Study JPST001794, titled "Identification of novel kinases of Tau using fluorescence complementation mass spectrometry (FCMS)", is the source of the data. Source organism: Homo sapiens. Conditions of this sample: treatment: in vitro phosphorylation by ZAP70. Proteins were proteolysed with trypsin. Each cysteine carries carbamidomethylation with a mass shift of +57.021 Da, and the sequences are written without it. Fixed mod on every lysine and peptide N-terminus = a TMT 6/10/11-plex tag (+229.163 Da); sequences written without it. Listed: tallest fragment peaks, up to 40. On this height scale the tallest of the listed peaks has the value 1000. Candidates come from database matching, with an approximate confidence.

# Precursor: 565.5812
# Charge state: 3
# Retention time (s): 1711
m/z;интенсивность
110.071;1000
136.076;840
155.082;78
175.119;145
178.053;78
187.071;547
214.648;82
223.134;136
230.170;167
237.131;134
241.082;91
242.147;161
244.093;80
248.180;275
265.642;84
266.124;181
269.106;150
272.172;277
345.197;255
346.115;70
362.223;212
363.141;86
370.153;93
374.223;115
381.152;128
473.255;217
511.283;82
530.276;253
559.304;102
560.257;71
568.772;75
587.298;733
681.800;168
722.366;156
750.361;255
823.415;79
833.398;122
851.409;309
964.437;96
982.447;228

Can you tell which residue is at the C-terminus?
Glycine, G.

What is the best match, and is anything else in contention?
DQGGYTMHQDQEG (confidence 0.99)

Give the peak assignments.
[(110.071, "immonium H"), (136.076, "immonium Y"), (187.071, "y2-H2O"), (230.170, "tag ion"), (244.093, "internal QD"), (266.124, "internal HQ"), (269.106, "internal MH"), (345.197, "b1"), (370.153, "internal TMH"), (381.152, "internal HQD"), (473.255, "b2"), (530.276, "b3"), (559.304, "a4"), (560.257, "b8++"), (587.298, "b4"), (681.800, "b10++"), (722.366, "a5"), (750.361, "b5"), (823.415, "a6"), (833.398, "b6-H2O"), (851.409, "b6"), (964.437, "b7-H2O"), (982.447, "b7")]

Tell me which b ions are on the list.
b1, b2, b3, b4, b5, b6, b7, b8 and b10.

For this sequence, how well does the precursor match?
The error is +0.7 ppm, given a calculated m/z of 565.5808.